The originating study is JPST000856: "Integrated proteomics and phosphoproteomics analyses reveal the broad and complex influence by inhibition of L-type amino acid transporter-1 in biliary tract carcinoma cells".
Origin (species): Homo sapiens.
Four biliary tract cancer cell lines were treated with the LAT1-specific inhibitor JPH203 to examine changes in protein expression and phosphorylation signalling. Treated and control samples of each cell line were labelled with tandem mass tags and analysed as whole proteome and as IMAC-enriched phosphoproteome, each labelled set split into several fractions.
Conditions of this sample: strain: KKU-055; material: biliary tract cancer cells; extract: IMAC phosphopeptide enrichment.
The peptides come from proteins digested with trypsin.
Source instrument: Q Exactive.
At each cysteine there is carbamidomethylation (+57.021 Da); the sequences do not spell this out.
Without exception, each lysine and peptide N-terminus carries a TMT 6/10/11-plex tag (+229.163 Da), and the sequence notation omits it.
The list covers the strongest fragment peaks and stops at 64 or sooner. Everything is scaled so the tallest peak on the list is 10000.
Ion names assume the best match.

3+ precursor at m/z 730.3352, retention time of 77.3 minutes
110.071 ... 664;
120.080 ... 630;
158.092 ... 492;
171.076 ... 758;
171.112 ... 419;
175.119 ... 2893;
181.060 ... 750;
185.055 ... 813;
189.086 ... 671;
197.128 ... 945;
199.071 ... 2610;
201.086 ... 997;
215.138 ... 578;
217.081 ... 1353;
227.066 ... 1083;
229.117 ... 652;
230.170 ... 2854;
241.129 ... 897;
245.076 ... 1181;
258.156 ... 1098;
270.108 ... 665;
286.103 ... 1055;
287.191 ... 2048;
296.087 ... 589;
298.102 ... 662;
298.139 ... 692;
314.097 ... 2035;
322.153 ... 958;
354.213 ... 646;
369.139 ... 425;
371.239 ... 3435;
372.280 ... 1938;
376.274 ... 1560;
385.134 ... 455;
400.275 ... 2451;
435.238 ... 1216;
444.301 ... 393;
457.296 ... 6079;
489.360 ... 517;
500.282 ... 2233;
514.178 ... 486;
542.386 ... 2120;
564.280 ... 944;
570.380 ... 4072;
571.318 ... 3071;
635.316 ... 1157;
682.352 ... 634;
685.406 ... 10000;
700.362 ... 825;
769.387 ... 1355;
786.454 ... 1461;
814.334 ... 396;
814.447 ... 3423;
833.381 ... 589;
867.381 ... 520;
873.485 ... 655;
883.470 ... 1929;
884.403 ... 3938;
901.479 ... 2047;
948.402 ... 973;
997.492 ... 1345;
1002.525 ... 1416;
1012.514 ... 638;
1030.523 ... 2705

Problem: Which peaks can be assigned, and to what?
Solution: 175.119 y_1 | 322.153 y_2 | 435.238 y_3 | 564.280 y_4 | 635.316 y_5 | 287.191 b_1 | 400.275 b_2 | 457.296 b_3 | 570.380 b_4 | 685.406 b_5 | 814.447 b_6 | 901.479 b_7 | 1030.523 b_8 | 158.092 y_1-NH3 | 258.156 y_2-CH4SO | 371.239 y_3-CH4SO | 500.282 y_4-CH4SO | 571.318 y_5-CH4SO | 700.362 y_6-CH4SO | 833.381 y_7-H3PO4 | 948.402 y_8-H3PO4 | 883.470 b_7-H2O | 1012.514 b_8-H2O | 372.280 a_2 | 542.386 a_4 | 786.454 a_6 | 873.485 a_7 | 1002.525 a_8 | 171.112 internal-IG | 189.086 internal-ES-CO | 199.071 internal-ES-H2O | 201.086 internal-EA | 217.081 internal-ES | 227.066 internal-DE-H2O | 229.117 internal-LD | 245.076 internal-DE | 230.170 whole tag

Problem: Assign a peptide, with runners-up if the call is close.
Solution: GIGLDESELDS[Phospho]EAELM[Oxidation]R [very strong, 99%]

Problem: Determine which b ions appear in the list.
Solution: b1, b2, b3, b4, b5, b6, b7 and b8.

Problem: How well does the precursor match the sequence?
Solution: The expected m/z is 730.3343, making the error +1.3 ppm.